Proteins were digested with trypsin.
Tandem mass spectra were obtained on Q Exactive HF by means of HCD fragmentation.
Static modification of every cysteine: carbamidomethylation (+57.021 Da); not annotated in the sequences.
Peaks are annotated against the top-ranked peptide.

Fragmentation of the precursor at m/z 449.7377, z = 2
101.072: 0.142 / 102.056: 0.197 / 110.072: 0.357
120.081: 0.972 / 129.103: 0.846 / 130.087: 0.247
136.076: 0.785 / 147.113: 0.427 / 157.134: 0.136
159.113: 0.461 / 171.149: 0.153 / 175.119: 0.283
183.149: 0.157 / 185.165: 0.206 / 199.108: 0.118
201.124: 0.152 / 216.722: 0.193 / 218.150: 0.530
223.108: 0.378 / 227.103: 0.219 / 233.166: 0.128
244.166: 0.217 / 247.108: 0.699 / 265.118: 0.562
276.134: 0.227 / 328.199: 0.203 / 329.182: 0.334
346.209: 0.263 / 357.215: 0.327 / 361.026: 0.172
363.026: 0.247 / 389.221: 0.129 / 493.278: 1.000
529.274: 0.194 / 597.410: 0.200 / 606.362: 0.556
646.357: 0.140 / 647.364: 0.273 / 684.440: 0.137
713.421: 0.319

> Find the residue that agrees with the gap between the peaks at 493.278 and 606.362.
Peak-to-peak difference 113.084; matches leucine or isoleucine (L/I), residue mass 113.084.

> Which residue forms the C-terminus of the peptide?
Residue: lysine (K).

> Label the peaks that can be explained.
147.113 [y(1) +K] | 218.150 [y(2) +A] | 346.209 [y(3) +Q] | 493.278 [y(4) +F] | 606.362 [y(5) +L] | 129.103 [y(1)-H2O] | 130.087 [y(1)-NH3] | 201.124 [y(2)-NH3] | 328.199 [y(3)-H2O] | 329.182 [y(3)-NH3] | 102.056 [a(1)] | 265.118 [a(2)] | 276.134 [FQ internal] | 389.221 [LFQ internal] | 101.072 [Q immonium] | 120.081 [F immonium] | 136.076 [Y immonium]

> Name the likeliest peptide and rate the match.
1. EYLFQAK [firm]